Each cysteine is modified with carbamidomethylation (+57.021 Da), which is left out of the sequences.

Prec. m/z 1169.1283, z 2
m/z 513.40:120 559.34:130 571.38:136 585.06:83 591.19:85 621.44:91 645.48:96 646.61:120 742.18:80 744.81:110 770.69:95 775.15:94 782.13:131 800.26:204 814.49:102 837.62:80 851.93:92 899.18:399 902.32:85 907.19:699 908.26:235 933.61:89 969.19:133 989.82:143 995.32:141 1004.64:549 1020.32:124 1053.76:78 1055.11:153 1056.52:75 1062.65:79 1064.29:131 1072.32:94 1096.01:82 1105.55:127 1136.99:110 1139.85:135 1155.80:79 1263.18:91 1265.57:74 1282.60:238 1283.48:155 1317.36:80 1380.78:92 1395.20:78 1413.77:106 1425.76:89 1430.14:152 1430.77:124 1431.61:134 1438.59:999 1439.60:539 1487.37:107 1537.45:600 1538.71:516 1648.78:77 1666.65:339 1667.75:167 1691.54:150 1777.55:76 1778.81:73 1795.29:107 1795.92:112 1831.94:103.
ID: TLDAAAKEVGVDFIGGFSALVEK
Confidence: confident, 99%
Mods: none
Calculated monoisotopic mass: 2336.2264 Da
Mass error: +6.7 ppm
Bond coverage: 12 of 22
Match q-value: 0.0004
Source protein: UPF0210 protein C8U37_111108 (C8U37_111108, A0A2T5IJL5)
Protein positions: 99-121
Taxon: Trichococcus patagoniensis
Precursor neutral mass: 2336.242 Da
Order not shown by the fragments: T1-D3, A6-K7, G10-V11, D12-F13, G16-F17, A19-E22
Interpreted peaks:
m/z 513.40:120 [n/a] 559.34:130 [y5] 571.38:136 [n/a] 585.06:83 [n/a] 591.19:85 [n/a] 621.44:91 [n/a] 645.48:96 [n/a] 646.61:120 [n/a] 742.18:80 [n/a] 744.81:110 [n/a] 770.69:95 [n/a] 775.15:94 [y7-H2O] 782.13:131 [b8-H2O] 800.26:204 [b8] 814.49:102 [n/a] 837.62:80 [n/a] 851.93:92 [n/a] 899.18:399 [b9] 902.32:85 [n/a] 907.19:699 [y9] 908.26:235 [y9 isotope] 933.61:89 [y18²⁺] 969.19:133 [n/a] 989.82:143 [n/a] 995.32:141 [n/a] 1004.64:549 [y20²⁺] 1020.32:124 [y10] 1053.76:78 [n/a] 1055.11:153 [n/a] 1056.52:75 [n/a] 1062.65:79 [n/a] 1064.29:131 [n/a] 1072.32:94 [n/a] 1096.01:82 [b22²⁺] 1105.55:127 [n/a] 1136.99:110 [n/a] 1139.85:135 [n/a] 1155.80:79 [n/a] 1263.18:91 [n/a] 1265.57:74 [y12-NH3] 1282.60:238 [y12] 1283.48:155 [y12 isotope] 1317.36:80 [b13] 1380.78:92 [n/a] 1395.20:78 [n/a] 1413.77:106 [n/a] 1425.76:89 [n/a] 1430.14:152 [n/a] 1430.77:124 [n/a] 1431.61:134 [n/a] 1438.59:999 [y14] 1439.60:539 [y14 isotope] 1487.37:107 [b15] 1537.45:600 [y15] 1538.71:516 [n/a] 1648.78:77 [y16-H2O] 1666.65:339 [y16] 1667.75:167 [y16 isotope] 1691.54:150 [b17] 1777.55:76 [y17-NH3] 1778.81:73 [b18] 1795.29:107 [n/a] 1795.92:112 [n/a] 1831.94:103 [n/a].

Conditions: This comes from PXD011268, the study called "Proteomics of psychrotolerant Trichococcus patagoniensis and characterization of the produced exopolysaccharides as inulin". Species sampled: Trichococcus patagoniensis. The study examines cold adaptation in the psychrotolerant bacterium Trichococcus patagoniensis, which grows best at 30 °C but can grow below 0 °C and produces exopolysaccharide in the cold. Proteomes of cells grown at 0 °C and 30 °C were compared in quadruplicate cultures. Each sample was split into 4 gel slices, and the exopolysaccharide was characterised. Sample details: strain: DSM 18806T; material: cells; treatment: growth at 30 °C; extract: French press lysate, in-gel tryptic digest; fraction: gel slice c. Protease for the digest: trypsin. Mass spectrometer: LTQ Orbitrap. Fragmentation method: CID. Fragments were measured at unit resolution, so match them within 0.5 m/z.